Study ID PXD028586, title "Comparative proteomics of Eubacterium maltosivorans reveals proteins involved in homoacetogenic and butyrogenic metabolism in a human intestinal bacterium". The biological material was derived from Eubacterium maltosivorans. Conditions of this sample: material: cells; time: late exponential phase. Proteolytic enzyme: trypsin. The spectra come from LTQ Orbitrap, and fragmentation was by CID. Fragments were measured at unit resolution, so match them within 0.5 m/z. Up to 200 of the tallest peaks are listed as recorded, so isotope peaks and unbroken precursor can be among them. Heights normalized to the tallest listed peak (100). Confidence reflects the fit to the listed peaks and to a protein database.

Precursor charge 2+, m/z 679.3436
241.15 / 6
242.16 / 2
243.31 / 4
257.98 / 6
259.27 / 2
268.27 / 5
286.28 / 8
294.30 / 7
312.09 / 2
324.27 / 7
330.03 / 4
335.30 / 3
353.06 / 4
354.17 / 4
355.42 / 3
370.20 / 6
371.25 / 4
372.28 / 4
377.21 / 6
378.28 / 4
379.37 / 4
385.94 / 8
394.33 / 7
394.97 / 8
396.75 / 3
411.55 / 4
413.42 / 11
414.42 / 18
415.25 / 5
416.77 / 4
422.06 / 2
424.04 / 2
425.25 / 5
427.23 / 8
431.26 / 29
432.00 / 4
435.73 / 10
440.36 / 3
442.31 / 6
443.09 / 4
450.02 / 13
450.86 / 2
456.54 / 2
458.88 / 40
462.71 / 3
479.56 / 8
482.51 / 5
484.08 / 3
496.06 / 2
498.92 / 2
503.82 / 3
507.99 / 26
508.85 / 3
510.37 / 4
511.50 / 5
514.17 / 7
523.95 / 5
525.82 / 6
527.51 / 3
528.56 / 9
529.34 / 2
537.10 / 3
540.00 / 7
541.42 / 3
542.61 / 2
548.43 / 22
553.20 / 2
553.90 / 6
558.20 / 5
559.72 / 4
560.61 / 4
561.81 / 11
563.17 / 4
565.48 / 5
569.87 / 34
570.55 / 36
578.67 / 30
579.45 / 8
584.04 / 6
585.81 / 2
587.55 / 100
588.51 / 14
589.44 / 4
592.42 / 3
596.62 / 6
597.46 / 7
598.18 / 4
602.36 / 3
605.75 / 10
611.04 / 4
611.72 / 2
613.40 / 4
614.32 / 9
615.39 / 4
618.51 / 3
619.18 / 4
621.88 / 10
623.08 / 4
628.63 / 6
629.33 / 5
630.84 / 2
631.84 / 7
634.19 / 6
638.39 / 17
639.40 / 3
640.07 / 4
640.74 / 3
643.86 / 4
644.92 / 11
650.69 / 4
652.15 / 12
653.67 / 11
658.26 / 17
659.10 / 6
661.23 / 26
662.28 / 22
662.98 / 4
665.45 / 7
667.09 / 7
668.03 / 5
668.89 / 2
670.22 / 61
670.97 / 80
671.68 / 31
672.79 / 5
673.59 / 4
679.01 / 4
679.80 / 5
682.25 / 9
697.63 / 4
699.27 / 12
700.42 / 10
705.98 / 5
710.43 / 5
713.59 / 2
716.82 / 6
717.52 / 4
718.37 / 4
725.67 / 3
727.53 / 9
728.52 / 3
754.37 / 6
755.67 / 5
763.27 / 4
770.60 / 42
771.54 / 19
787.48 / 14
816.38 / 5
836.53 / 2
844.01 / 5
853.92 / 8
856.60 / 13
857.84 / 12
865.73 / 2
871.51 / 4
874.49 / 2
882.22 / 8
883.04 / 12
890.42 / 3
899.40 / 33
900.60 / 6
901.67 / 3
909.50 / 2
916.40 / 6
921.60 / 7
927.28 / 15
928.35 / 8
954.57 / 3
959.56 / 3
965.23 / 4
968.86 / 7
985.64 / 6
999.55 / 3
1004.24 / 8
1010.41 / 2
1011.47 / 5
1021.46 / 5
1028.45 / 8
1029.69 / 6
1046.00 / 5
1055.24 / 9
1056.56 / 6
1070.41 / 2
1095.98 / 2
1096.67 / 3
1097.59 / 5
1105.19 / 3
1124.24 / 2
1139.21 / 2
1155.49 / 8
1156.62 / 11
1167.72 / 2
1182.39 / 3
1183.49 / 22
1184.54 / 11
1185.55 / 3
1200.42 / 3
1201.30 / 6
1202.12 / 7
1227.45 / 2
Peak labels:
y3	431.26
y6	787.48
y7^2+	458.88
b4	442.31
b10	1183.49
y9-NH3	1156.62
b4-NH3	425.25
a4 or y3-NH3	414.42
y4 or y9^2+	587.55
parent-H2O^2+	670.22
b10 isotope	1184.54
Proposed peptides:
- LAQEEAERQQR (confidence 99%)
Mods: none
Calculated monoisotopic mass: 1356.6746 Da
Explained intensity: 19%
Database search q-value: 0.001
Protein: Peptidase (CPZ25_007720, A0A4P9C6T5)
Neutral mass: 1356.673 Da
Residues whose order the peaks leave open: L1-E4, A6-R8